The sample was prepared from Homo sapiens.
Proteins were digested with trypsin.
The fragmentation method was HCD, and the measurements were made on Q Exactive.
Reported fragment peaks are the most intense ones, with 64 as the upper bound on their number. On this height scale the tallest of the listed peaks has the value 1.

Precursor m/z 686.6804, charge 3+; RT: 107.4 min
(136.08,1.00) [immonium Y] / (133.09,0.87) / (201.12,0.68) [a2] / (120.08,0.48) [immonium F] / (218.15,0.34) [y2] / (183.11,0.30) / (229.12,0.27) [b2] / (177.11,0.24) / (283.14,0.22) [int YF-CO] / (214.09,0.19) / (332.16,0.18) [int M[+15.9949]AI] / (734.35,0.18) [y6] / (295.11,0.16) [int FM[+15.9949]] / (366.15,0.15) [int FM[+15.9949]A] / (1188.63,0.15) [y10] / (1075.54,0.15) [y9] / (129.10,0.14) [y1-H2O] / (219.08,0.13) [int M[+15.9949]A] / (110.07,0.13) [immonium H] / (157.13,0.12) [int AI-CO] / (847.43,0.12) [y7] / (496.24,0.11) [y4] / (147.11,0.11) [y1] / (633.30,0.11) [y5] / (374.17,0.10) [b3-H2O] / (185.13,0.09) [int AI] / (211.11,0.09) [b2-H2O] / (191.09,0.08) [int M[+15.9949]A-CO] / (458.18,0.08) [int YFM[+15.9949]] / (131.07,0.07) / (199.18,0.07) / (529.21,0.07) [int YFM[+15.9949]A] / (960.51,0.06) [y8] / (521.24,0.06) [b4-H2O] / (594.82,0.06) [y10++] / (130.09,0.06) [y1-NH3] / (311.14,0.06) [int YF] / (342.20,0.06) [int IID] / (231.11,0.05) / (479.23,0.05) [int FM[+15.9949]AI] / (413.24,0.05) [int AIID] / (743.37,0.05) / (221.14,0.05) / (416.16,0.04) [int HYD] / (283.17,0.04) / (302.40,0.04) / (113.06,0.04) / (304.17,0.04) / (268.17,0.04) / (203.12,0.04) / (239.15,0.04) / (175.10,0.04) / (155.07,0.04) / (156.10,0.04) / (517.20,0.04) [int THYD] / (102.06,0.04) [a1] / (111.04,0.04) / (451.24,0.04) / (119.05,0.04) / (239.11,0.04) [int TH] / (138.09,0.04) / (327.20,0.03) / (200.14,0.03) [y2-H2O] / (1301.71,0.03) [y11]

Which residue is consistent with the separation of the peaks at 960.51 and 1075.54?
For a gap of 115.03, the match is aspartate (D), with residue mass 115.03.

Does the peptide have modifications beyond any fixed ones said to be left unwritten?
The answer is yes: oxidation on M5.

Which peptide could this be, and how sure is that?
EVYFM[+15.9949]AIIDILTHYDAK
Reliability: 0.99

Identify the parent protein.
Phosphatidylinositol 5-phosphate 4-kinase type-2 alpha (PIP4K2A, P48426), residues 351 to 367.

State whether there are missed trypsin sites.
Count: 0.